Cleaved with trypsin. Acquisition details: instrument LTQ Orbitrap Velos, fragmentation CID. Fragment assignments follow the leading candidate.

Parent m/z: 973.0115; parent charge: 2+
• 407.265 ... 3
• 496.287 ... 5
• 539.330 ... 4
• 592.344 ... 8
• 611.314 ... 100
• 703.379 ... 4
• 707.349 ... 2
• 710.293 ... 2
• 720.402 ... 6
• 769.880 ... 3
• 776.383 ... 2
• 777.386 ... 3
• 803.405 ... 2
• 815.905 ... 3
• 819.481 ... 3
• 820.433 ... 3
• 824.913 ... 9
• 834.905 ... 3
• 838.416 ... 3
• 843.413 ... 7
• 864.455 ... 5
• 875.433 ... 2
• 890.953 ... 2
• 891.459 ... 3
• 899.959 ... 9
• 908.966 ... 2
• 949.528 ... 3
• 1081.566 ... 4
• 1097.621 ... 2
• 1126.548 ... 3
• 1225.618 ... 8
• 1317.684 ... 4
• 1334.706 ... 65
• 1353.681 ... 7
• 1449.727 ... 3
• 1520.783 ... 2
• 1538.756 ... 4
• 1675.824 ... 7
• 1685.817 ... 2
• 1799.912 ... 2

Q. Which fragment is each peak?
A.
611.31 b5
1334.71 y12
899.96 b16^2
592.34 y5
1225.62 b11
843.41 b15^2
1353.68 b12
1675.82 y15
720.40 y6
864.46 b8
496.29 b4
1538.76 b14
703.38 y6-NH3
1081.57 y9
1317.68 y12-NH3
1449.73 y13
838.42 y15^2
1126.55 b10
769.88 b14^2
834.91 b15-NH3^2
407.27 y3
891.46 b16-H2O^2+i
1685.82 b15
890.95 b16-H2O^2

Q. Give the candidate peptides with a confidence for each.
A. LRPEN[Deamidated]GPVDFVQGQFLK
Conf.: secure, 98%
Could also be: none in contention

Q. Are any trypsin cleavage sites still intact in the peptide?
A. Count: 0.

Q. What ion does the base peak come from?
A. The ion b5 accounts for m/z 611.314: the first 5 residues (LRPEN), charge 1+.